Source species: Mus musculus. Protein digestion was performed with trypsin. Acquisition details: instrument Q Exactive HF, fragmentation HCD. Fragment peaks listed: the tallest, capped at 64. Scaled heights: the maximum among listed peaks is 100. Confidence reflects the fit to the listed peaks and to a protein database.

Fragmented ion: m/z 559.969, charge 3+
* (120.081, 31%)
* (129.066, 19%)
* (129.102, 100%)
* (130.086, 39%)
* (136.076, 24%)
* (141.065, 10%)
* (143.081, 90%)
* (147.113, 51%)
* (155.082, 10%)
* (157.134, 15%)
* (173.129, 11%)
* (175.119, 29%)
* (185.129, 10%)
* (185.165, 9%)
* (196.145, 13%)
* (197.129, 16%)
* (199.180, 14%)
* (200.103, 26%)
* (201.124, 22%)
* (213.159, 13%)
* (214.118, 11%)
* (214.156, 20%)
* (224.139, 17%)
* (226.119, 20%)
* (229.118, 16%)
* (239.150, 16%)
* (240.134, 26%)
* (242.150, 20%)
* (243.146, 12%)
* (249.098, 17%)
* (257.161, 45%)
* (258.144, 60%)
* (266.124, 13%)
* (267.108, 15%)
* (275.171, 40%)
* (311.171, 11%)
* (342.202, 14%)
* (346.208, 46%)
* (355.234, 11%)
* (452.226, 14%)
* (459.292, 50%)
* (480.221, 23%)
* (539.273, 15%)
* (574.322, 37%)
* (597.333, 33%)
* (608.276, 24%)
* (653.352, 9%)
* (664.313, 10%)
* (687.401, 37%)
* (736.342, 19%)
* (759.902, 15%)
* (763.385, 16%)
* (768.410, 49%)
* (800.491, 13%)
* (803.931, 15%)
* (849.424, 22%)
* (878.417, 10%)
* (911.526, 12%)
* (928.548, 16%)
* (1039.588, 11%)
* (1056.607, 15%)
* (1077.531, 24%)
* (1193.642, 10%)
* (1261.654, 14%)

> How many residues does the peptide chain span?
It has 16 residues.

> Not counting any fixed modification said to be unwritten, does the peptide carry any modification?
No modification to report.

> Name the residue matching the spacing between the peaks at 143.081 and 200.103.
The separation is 57.022, consistent with glycine (G) at residue mass 57.021.

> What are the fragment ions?
| m/z | ion |
|---|---|
| 129.066 | int(AG) |
| 129.102 | y1-H2O |
| 130.086 | y1-NH3 |
| 143.081 | b2 |
| 147.113 | y1 |
| 157.134 | int(LA-CO) |
| 185.129 | int(LA) |
| 200.103 | b3 |
| 201.124 | int(VE-CO) |
| 214.118 | int(GGV) |
| 214.156 | int(QL-CO) |
| 229.118 | int(VE) |
| 242.150 | int(QL) |
| 249.098 | int(EH-H2O) |
| 257.161 | y2-H2O |
| 258.144 | y2-NH3 |
| 266.124 | int(HQ) |
| 267.108 | int(EH) |
| 275.171 | y2 |
| 342.202 | int(LLD) |
| 346.208 | y3 |
| 355.234 | int(QLL) |
| 459.292 | y4 |
| 574.322 | y5 |
| 597.333 | y10^2 |
| 653.352 | y11-NH3^2 |
| 687.401 | y6 |
| 759.902 | y14-NH3^2 |
| 768.410 | y14^2 |
| 800.491 | y7 |
| 803.931 | y15^2 |
| 878.417 | b9 |
| 911.526 | y8-NH3 |
| 928.548 | y8 |
| 1039.588 | y9-NH3 |
| 1056.607 | y9 |

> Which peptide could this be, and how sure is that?
AAGGVEHQQLLDLAQK (99%)